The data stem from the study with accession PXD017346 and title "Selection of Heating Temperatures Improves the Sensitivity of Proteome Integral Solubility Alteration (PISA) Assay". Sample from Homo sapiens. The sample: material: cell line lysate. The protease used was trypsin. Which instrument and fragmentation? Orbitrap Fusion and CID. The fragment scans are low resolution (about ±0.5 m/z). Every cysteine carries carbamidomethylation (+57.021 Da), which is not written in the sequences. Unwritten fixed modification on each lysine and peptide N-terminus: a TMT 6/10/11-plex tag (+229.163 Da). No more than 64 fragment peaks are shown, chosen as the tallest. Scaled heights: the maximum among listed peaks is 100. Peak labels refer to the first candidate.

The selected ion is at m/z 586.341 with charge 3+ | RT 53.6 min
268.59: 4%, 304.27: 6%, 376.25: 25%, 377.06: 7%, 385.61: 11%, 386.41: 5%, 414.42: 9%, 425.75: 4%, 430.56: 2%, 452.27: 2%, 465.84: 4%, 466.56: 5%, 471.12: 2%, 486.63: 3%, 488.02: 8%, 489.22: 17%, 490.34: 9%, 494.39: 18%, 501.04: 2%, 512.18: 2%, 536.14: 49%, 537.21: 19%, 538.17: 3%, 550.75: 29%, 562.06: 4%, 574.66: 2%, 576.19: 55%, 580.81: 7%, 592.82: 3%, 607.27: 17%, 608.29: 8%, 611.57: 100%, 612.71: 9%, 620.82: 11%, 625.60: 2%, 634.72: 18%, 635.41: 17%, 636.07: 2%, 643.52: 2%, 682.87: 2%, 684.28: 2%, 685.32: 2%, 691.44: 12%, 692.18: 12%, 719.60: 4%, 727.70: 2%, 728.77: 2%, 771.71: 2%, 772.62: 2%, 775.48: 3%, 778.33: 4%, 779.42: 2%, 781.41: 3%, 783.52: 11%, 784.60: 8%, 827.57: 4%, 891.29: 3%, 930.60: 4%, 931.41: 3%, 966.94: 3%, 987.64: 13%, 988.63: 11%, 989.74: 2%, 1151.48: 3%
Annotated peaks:
- 376.25: y1 +K
- 536.14: y2 +C
- 268.59: y2^2
- 607.27: y3 +A
- 304.27: y3^2
- 385.61: y4^2 +Y
- 827.57: y5 +G
- 414.42: y5^2
- 488.02: y6^2 +F
- 783.52: b5
- 930.60: b6 +F
- 465.84: b6^2
- 987.64: b7 +G
- 494.39: b7^2
- 576.19: b8^2 +Y
- 611.57: b9^2 +A
- 691.44: b10^2 +C
- 377.06: y1 13C
- 608.29: y3 13C
Possible sequences:
* VELLVFGYACK, 99%
Modifications: only the fixed ones | Theoretical neutral mass: 1755.9999 Da | Share of listed intensity explained: 59% | Cleavages seen: 6 of 10 | Organism: Homo sapiens | Order not fixed by the main ion series: V1-V5